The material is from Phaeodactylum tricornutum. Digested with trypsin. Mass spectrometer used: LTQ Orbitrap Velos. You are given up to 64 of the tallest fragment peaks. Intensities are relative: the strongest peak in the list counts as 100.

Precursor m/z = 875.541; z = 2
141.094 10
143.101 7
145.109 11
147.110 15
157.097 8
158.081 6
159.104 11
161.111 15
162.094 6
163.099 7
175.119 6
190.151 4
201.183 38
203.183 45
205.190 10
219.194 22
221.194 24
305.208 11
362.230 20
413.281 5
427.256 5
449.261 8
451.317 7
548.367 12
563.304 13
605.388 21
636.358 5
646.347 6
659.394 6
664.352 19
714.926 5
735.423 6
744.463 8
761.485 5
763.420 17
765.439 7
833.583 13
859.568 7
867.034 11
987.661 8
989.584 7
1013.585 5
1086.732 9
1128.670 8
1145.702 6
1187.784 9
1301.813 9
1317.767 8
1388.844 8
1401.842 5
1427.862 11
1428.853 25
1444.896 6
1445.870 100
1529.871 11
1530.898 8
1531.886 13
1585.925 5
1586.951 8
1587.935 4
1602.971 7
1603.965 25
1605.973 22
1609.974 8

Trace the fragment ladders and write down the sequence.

Precursor m/z 875.541, charge 2+, neutral mass 1749.067 Da.

y ions: C-terminus first, starting mass water plus a proton (19.018):
y1 451.317: +432.299 = K(+304.21)
y2 548.367: +97.050 = P
y3 605.388: +57.021 = G
y4 761.485: +156.097 = R
y6 987.661: +226.176 = a mass that would fit L/I + L/I
y7 1086.732: +99.071 = V
y8 1187.784: +101.052 = T
y9 1301.813: +114.029 = N
y10 1388.844: +87.031 = S
The last y ion falls 361.23 short of MH+, which corresponds to G with the terminal +304.21

b series, N-terminal residue first, counted from a proton (1.007):
b1 362.230: +361.223 = G with the terminal +304.21
b2 449.261: +87.031 = S
b3 563.304: +114.043 = N
b4 664.352: +101.048 = T
b5 763.420: +99.068 = V
b7 989.584: +226.164 = a mass that would fit L/I + L/I
b8 1145.702: +156.118 = R
Last b ion to whole peptide (MH+, less water): 586.36 = a gap of unknown composition

So far the sequence reads [iTRAQ8plex]-GSNTV<226.164>RGPK[iTRAQ8plex], with masses in place of the unread parts.

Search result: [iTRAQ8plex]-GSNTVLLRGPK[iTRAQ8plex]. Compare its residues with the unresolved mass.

Gap 226.164 -> LL (226.168)
Its calculated mass is 1749.072 Da, and the precursor gives 1749.067.

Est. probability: 99%
Assignments: 305.21 -> cleaved tag, 362.23 -> b1, 449.26 -> b2, 451.32 -> y1, 548.37 -> y2, 563.30 -> b3, 605.39 -> y3, 636.36 -> a4, 646.35 -> b4-H2O, 664.35 -> b4, 735.42 -> a5, 744.46 -> y4-NH3, 761.49 -> y4, 763.42 -> b5, 867.03 -> precursor-NH3 2+, 987.66 -> y6, 989.58 -> b7, 1086.73 -> y7, 1128.67 -> b8-NH3, 1145.70 -> b8, 1187.78 -> y8, 1301.81 -> y9, 1388.84 -> y10